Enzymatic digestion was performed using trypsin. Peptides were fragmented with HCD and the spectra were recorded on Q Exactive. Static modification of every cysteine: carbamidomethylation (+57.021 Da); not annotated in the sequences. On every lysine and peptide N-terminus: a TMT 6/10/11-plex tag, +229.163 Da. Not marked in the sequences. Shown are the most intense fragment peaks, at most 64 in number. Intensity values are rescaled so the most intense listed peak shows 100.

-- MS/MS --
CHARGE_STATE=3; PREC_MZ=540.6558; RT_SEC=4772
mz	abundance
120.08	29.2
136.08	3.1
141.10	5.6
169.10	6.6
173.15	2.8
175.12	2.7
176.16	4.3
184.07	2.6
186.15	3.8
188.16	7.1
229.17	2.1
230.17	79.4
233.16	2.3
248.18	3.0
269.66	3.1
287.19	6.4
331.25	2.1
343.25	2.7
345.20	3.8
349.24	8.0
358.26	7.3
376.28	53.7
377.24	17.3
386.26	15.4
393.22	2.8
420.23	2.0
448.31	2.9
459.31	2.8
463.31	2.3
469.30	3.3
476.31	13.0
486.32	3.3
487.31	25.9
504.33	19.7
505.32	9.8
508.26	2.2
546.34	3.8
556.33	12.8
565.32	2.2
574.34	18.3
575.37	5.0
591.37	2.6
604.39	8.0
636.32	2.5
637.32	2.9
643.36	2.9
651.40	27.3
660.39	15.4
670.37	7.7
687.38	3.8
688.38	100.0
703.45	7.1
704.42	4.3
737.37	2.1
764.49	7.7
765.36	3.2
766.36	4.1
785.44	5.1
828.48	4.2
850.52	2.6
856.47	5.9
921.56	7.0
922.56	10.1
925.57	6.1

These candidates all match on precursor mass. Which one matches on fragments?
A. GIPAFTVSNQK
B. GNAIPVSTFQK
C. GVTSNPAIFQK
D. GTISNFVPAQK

Best fit: C

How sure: near certain
What each peak is:
| m/z | ion |
|---|---|
| 120.08 | imm F |
| 141.10 | internal PA-CO |
| 169.10 | internal PA |
| 230.17 | cleaved tag |
| 287.19 | b1 |
| 358.26 | a2 |
| 376.28 | y1 |
| 386.26 | b2 |
| 459.31 | a3 |
| 469.30 | b3-H2O |
| 486.32 | y2-H2O |
| 487.31 | b3 |
| 504.33 | y2 |
| 546.34 | a4 |
| 556.33 | b4-H2O |
| 574.34 | b4 |
| 651.40 | y3 |
| 660.39 | a5 |
| 670.37 | b5-H2O |
| 688.38 | b5 |
| 764.49 | y4 |
| 785.44 | b6 |
| 828.48 | a7 |
| 856.47 | b7 |